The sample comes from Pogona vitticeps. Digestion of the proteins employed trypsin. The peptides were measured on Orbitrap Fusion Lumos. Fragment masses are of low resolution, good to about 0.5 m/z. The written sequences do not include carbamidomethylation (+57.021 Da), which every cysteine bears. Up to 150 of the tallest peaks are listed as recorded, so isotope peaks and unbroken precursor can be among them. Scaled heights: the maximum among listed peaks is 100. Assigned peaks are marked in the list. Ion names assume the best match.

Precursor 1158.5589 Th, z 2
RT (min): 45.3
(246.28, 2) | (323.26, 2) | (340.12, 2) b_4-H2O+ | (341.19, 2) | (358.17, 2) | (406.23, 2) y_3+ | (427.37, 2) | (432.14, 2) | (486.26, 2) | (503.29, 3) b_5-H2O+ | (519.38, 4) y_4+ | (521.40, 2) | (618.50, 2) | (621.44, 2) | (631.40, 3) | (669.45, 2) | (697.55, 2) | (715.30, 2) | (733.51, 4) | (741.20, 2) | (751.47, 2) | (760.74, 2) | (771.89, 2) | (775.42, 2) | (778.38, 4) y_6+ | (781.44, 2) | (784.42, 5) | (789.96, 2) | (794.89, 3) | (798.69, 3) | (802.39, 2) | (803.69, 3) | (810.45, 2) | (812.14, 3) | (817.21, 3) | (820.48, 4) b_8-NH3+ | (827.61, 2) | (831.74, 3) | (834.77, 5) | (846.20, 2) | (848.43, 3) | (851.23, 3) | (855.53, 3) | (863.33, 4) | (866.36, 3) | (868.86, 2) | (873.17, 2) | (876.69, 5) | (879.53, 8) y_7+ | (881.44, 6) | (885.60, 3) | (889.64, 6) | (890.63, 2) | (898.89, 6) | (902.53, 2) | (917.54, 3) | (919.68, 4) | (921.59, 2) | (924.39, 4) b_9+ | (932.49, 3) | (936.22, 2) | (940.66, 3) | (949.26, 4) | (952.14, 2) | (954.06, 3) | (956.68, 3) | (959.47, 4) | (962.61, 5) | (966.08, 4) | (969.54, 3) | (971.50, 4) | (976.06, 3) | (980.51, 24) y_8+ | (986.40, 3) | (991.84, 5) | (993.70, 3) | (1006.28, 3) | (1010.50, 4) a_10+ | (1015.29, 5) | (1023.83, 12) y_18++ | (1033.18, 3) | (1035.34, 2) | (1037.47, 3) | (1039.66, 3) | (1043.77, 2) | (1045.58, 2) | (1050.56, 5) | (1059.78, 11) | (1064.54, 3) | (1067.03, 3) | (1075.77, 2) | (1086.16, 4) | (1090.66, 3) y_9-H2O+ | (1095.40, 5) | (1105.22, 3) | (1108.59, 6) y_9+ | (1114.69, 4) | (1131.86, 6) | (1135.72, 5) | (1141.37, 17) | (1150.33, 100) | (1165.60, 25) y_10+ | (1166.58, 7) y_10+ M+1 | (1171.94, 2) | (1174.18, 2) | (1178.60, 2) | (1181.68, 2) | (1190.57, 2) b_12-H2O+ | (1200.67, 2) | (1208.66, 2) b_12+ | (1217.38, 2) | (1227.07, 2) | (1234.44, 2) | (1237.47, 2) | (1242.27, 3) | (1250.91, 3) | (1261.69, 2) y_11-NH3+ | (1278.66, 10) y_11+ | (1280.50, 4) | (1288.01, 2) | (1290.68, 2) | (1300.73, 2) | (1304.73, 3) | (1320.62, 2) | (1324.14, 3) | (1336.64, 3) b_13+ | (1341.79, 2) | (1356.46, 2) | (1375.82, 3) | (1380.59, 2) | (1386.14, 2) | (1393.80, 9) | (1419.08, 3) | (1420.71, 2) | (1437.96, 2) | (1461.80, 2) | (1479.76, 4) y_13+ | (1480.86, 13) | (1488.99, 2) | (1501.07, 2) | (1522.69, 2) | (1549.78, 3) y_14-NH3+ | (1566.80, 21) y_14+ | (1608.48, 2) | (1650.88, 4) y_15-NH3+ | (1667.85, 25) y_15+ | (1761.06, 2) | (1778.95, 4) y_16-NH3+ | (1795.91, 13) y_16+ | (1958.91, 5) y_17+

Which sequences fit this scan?
QAASYQTSSNLGKTTCVLCAR
Chance of being right: 99%

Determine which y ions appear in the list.
y3, y4, y6, y7, y8, y9, y10, y11, y13, y14, y15, y16, y17 and y18.

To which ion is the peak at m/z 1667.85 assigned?
m/z 1667.85, ion y_15+, the last 15 residues (TSSNLGKTTCVLCAR), charge 1+.

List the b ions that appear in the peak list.
b9, b12 and b13.

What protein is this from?
Myomesin-2 (MYOM2, A0A6J0SPQ0), residues 41 to 61.